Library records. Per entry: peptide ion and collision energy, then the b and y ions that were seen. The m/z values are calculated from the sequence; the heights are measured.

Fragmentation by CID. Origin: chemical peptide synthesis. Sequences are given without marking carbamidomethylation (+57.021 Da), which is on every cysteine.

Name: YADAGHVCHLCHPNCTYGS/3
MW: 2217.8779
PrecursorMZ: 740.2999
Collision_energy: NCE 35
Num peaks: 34
235.108 10 b2
308.130 18 b6 2+
326.135 8 y3
350.135 11 b3
357.664 2 b7 2+
421.172 5 b4
427.182 7 y4
468.187 2 y8 2+
478.193 10 b5
506.209 14 b9 2+
548.203 10 y9 2+
562.751 15 b10 2+
587.213 12 y5
615.252 12 b6
642.766 17 b11 2+
673.274 26 y11 2+
701.256 9 y6
711.296 100 b12 2+
714.321 15 b7
753.290 2 y12 2+
759.822 3 b13 2+
798.309 26 y7
802.824 8 y13 2+
816.843 47 b14 2+
871.353 11 y14 2+
874.351 4 b8
896.859 52 b15 2+
935.368 42 y8
935.383 42 y16 2+
1095.398 3 y9
1124.494 4 b10
1208.482 4 y10
1284.525 1 b11
1421.584 1 b12

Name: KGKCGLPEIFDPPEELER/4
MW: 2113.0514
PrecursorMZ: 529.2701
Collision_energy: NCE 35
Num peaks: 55
175.119 6 y1
186.124 1 b2
209.126 1 y3 2+
215.456 1 b6 3+
247.807 1 b7 3+
266.139 1 b5 2+
273.648 2 y4 2+
290.822 1 b8 3+
304.162 7 y2
314.219 1 b3
322.681 2 b6 2+
328.516 1 b9 3+
338.169 1 y5 2+
371.207 2 b7 2+
377.539 5 b10 3+
386.695 12 y6 2+
415.881 4 b11 3+
417.246 17 y3
435.222 63 y7 2+
435.729 63 b8 2+
448.232 11 b12 3+
474.249 3 b4
480.583 11 b13 3+
492.271 17 b9 2+
492.735 17 y8 2+
523.597 1 b14 3+
546.288 29 y4
565.805 8 b10 2+
566.269 14 y9 2+
566.612 14 b15 3+
604.306 7 b16 3+
623.318 91 b11 2+
643.652 4 y16 3+
644.355 3 b6
647.320 4 b17 3+
671.845 100 b12 2+
675.331 25 y5
687.333 2 y11 2+
720.371 6 b13 2+
741.408 1 b7
772.384 15 y6
784.893 19 b14 2+
792.401 1 y13 2+
849.414 12 b15 2+
869.436 3 y7
870.450 2 b8
905.956 1 b16 2+
970.477 1 b17 2+
983.534 1 b9
984.463 1 y8
993.485 1 y17 2+
1130.603 1 b10
1131.532 1 y9
1245.630 1 b11
1373.658 1 y11

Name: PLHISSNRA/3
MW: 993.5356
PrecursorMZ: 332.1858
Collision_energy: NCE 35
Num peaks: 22
174.605 6 b3 2+
180.603 1 y3 2+
211.144 1 b2
224.119 3 y4 2+
231.147 10 b4 2+
246.156 2 y2
267.635 12 y5 2+
274.663 100 b5 2+
318.179 4 b6 2+
324.177 16 y6 2+
348.203 90 b3
360.199 15 y3
375.201 1 b7 2+
392.707 8 y7 2+
447.231 93 y4
449.249 45 y8 2+
453.251 1 b8 2+
461.287 10 b4
534.263 83 y5
548.319 1 b5
635.351 1 b6
647.347 6 y6

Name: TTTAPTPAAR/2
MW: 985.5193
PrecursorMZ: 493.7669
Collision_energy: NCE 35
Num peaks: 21
175.119 6 y1
203.103 11 b2
246.156 1 y2
258.150 1 y5 2+
304.150 3 b3
306.677 15 y6 2+
317.193 1 y3
342.195 1 y7 2+
375.187 26 b4
414.246 5 y4
443.243 2 y9 2+
472.240 4 b5
515.294 1 y5
573.288 2 b6
612.346 100 y6
670.341 1 b7
683.383 12 y7
741.378 1 b8
784.431 26 y8
812.415 1 b9
885.479 1 y9

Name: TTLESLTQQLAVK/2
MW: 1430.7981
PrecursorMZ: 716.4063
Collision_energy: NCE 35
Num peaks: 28
203.103 1 b2
246.181 16 y2
316.187 3 b3
317.218 37 y3
343.713 1 y6 2+
394.237 1 y7 2+
430.302 30 y4
445.229 20 b4
450.779 1 y8 2+
532.261 7 b5
558.361 34 y5
558.817 34 y10 2+
615.359 28 y11 2+
645.345 23 b6
665.882 1 y12 2+
686.420 52 y6
746.393 10 b7
787.467 100 y7
874.452 13 b8
900.551 29 y8
987.583 78 y9
1002.510 19 b9
1115.594 41 b10
1116.626 59 y10
1186.631 29 b11
1229.710 10 y11
1285.700 55 b12
1330.758 1 y12

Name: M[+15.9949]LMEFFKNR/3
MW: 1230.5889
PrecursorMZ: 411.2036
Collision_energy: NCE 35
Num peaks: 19
175.119 1 y1
209.132 1 y3 2+
261.127 5 b2
282.666 1 y4 2+
289.162 2 y2
356.200 7 y5 2+
392.167 2 b3
417.257 1 y3
420.722 7 y6 2+
486.242 100 y7 2+
521.210 1 b4
529.246 1 b8 2+
542.784 21 y8 2+
564.325 1 y4
668.278 1 b5
711.394 1 y5
815.347 1 b6
840.436 1 y6
943.442 1 b7

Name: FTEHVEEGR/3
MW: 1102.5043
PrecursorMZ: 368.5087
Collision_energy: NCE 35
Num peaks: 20
175.119 1 y1
181.095 1 y3 2+
232.140 8 y2
245.616 1 y4 2+
249.123 17 b2
258.116 2 b4 2+
295.151 10 y5 2+
307.650 2 b5 2+
361.183 9 y3
372.172 1 b6 2+
378.166 1 b3
428.201 57 y7 2+
436.693 2 b7 2+
478.725 100 y8 2+
490.226 16 y4
515.225 8 b4
589.294 8 y5
614.293 1 b5
726.353 2 y6
743.336 1 b6

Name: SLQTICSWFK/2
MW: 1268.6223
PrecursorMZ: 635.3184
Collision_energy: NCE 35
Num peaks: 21
201.123 5 b2
294.181 11 y2
329.182 8 b3
364.165 1 y5 2+
420.707 1 y6 2+
430.230 11 b4
471.231 1 y7 2+
480.261 11 y3
535.260 87 y8 2+
543.314 23 b5
567.293 26 y4
591.802 2 y9 2+
703.344 9 b6
727.323 100 y5
790.376 4 b7
840.407 22 y6
941.455 56 y7
976.456 7 b8
1069.514 21 y8
1123.524 9 b9
1182.598 1 y9

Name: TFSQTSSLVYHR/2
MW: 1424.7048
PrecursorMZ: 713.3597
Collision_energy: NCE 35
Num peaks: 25
249.123 8 b2
312.178 14 y2
336.155 2 b3
431.233 1 y7 2+
464.214 4 b4
475.241 80 y3
481.756 6 y8 2+
545.786 9 y9 2+
565.262 7 b5
574.310 43 y4
589.302 100 y10 2+
626.304 1 b11 2+
652.294 3 b6
662.836 8 y11 2+
687.394 21 y5
739.326 1 b7
774.426 32 y6
852.410 4 b8
861.458 59 y7
951.478 9 b9
962.505 60 y8
1090.564 13 y9
1114.542 3 b10
1177.596 28 y10
1251.600 14 b11

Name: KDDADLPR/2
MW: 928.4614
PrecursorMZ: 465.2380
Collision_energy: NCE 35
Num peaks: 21
175.119 13 y1
215.600 2 b4 2+
244.129 8 b2
250.645 1 y4 2+
272.172 26 y2
273.114 4 b5 2+
286.164 1 y5 2+
329.656 4 b6 2+
343.677 4 y6 2+
359.156 18 b3
378.182 2 b7 2+
385.256 89 y3
401.190 4 y7 2+
430.193 7 b4
500.283 17 y4
545.220 55 b5
571.320 34 y5
658.304 10 b6
686.347 45 y6
755.357 7 b7
801.374 100 y7

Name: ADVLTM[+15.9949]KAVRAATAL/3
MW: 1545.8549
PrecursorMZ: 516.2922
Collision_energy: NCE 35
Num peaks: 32
187.071 1 b2
203.139 2 y2
286.140 1 b3
301.685 1 y6 2+
304.187 3 y3
351.219 1 y7 2+
375.224 1 y4
388.205 1 b7 2+
399.224 1 b4
423.723 2 b8 2+
446.261 1 y5
450.785 3 y9 2+
473.257 2 b9 2+
500.271 1 b5
524.303 1 y10 2+
551.308 3 b10 2+
574.826 3 y11 2+
586.826 1 b11 2+
602.362 1 y6
622.345 10 b12 2+
631.368 3 y12 2+
647.307 1 b6
672.869 17 b13 2+
680.903 4 y13 2+
701.430 1 y7
708.387 100 b14 2+
738.416 1 y14 2+
772.468 1 y8
775.402 1 b7
846.439 1 b8
900.562 1 y9
945.507 1 b9

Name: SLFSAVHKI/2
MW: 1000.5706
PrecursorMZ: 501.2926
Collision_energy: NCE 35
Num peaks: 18
201.123 28 b2
260.197 20 y2
284.184 1 y5 2+
327.700 2 y6 2+
348.192 9 b3
397.256 20 y3
401.235 100 y7 2+
435.224 6 b4
457.777 9 y8 2+
496.324 1 y4
506.261 1 b5
567.361 18 y5
605.329 4 b6
654.393 53 y6
742.388 17 b7
801.462 74 y7
870.483 6 b8
914.546 1 y8

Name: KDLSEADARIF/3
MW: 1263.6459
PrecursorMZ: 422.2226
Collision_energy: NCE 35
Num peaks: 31
122.568 1 b2 2+
166.086 24 y1
218.139 1 y3 2+
222.626 1 b4 2+
244.129 2 b2
253.658 6 y4 2+
279.170 17 y2
287.148 10 b5 2+
311.171 69 y5 2+
322.666 46 b6 2+
346.690 50 y6 2+
357.213 14 b3
380.180 53 b7 2+
411.211 4 y7 2+
415.698 1 b8 2+
435.271 28 y3
444.245 8 b4
454.727 3 y8 2+
493.749 16 b9 2+
506.309 61 y4
511.269 2 y9 2+
550.291 79 b10 2+
568.783 2 y10 2+
573.288 100 b5
621.336 97 y5
644.325 34 b6
692.373 12 y6
759.352 7 b7
821.415 1 y7
830.389 1 b8
908.447 1 y8

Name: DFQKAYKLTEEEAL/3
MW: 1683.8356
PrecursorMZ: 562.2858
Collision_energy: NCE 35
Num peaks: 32
203.139 3 y2
260.132 1 b4 2+
263.103 1 b2
332.182 1 y3
377.182 1 b6 2+
391.161 1 b3
441.229 2 b7 2+
461.224 2 y4
466.750 1 y8 2+
497.771 3 b8 2+
548.282 2 y9 2+
548.295 2 b9 2+
590.267 2 y5
590.293 2 b5
612.817 3 b10 2+
677.338 3 b11 2+
691.314 1 y6
711.877 3 y12 2+
741.859 27 b12 2+
753.357 4 b6
777.378 100 b13 2+
785.412 1 y13 2+
804.399 1 y7
881.452 1 b7
932.494 1 y8
994.536 1 b8
1095.557 1 y9
1095.583 1 b9
1166.594 1 y10
1224.626 1 b10
1294.689 1 y11
1353.668 1 b11